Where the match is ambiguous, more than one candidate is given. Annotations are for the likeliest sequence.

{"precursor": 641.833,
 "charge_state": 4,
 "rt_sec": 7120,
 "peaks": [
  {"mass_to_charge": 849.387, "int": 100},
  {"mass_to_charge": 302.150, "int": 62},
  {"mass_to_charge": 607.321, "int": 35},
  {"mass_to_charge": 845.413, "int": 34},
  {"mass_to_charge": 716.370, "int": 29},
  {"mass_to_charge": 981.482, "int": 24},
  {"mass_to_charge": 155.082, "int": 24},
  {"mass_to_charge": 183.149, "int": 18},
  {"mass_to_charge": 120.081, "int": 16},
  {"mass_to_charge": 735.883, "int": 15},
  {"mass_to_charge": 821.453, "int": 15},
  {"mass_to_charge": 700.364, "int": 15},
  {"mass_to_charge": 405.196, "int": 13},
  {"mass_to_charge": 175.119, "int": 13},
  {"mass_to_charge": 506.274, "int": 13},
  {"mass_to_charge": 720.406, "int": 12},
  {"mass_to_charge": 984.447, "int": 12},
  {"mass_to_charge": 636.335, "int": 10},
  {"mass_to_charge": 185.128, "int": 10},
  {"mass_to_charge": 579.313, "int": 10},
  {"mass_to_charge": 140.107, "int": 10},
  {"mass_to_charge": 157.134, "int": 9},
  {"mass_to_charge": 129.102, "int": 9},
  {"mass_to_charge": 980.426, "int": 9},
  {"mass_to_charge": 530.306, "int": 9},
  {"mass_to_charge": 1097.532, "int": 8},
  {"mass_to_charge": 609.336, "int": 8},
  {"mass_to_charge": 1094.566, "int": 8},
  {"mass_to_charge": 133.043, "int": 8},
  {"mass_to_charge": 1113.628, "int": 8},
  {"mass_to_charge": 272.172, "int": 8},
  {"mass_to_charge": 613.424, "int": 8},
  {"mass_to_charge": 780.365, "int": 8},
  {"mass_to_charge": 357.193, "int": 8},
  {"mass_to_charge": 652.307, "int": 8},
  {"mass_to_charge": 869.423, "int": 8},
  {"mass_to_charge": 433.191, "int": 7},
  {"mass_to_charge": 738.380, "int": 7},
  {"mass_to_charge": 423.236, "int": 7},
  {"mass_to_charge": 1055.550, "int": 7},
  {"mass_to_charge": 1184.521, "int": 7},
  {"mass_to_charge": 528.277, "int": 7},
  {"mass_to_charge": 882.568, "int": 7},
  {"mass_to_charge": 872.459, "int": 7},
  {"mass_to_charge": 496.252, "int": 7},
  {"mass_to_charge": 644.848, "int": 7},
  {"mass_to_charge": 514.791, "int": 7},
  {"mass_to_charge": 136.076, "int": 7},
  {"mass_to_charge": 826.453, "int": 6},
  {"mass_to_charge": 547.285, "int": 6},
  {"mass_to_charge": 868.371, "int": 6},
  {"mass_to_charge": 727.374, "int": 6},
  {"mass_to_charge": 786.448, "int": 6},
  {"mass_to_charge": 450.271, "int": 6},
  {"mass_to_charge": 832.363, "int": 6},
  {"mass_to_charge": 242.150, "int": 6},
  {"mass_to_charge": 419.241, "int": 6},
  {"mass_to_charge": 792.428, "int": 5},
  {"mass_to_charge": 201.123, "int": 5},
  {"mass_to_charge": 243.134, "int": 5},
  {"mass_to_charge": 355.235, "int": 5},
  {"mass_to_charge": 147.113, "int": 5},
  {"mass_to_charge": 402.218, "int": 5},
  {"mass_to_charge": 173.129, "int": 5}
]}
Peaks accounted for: y1 175.12; y2 272.17; y3 419.24; y4 506.27; y5 607.32; y6 720.41; y7 821.45; y8 981.48; y9 1094.57; b7 786.45; b8^2 450.27; b9^2 514.79; b10^2 579.31; b11^2 636.34; b12^2 700.36; b13^2 735.88; b14^2 792.43; y3-NH3 402.22; b13-NH3^2 727.37; Imm-F 120.08; Imm-C(cam) 133.04
Interpretation: RKEATSILEENQALC(+57.02)TITSFPR - 0.99
PTMs: carbamidomethylation on C15
Backbone bonds with an ion: 15 of 21
Protein's organism: Homo sapiens
Precursor neutral mass: 2563.303 Da
Residues whose order the peaks leave open: R1-I7

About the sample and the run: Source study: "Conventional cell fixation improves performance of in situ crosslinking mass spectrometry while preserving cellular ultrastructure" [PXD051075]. Organisms in this study: Escherichia coli and Homo sapiens. Sample conditions: strain: A549; material: cells; treatment: no fixation; dose: 1 mM labeling reagent; time: 30 min labeling; medium: Ham's F-12K with 10% FBS. The protease used was trypsin. Recorded with HCD fragmentation (instrument: Orbitrap Eclipse).